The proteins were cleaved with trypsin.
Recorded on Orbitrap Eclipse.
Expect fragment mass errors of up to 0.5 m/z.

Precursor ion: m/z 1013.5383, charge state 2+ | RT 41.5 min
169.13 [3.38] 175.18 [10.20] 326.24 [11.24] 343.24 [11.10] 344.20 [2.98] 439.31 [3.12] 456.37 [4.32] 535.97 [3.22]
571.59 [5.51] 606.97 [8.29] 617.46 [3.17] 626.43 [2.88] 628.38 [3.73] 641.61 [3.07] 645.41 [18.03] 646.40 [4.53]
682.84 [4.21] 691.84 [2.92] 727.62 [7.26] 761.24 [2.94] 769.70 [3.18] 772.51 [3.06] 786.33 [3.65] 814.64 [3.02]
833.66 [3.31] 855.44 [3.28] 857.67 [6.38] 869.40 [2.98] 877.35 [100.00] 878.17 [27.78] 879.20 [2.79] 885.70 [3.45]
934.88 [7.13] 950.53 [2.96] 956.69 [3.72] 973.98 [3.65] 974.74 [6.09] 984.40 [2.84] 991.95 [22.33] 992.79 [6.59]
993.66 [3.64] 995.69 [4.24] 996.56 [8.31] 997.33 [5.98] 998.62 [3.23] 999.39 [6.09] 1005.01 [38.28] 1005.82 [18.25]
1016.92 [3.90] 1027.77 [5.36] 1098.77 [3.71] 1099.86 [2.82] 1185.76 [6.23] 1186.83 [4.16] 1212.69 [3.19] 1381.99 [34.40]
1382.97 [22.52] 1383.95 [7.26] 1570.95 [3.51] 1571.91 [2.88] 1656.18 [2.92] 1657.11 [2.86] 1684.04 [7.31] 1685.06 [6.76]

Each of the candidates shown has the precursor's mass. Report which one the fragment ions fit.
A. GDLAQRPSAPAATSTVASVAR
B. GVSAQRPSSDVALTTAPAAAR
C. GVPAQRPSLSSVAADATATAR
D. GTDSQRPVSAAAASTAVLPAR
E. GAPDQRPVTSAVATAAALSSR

D
For the b and y ions, the match counts are 3 for A, 2 for B, 3 for C, 26 for D and 1 for E.

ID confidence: 99%
Annotated peaks: y1 = 175.18; y4 = 456.37; y6 = 626.43; y7 = 727.62; y8 = 814.64; y9 = 885.70; y10 = 956.69; y11 = 1027.77; y12 = 1098.77; y13 = 1185.76; y15 = 1381.99; y16^2 = 769.70; y18^2 = 877.35; b6 = 645.41; b10 = 999.39; b13 = 1212.69; b13^2 = 606.97; b17 = 1570.95; b18 = 1684.04; y3-17 = 326.24; y4-17 = 439.31; b6-17 = 628.38; a6 = 617.46; y3 or b4-18 = 343.24; precursor-18^2 = 1005.01; b6 isotope = 646.40; y12 isotope = 1099.86; y13 isotope = 1186.83; y15 isotope = 1382.97; b17 isotope = 1571.91; b18 isotope = 1685.06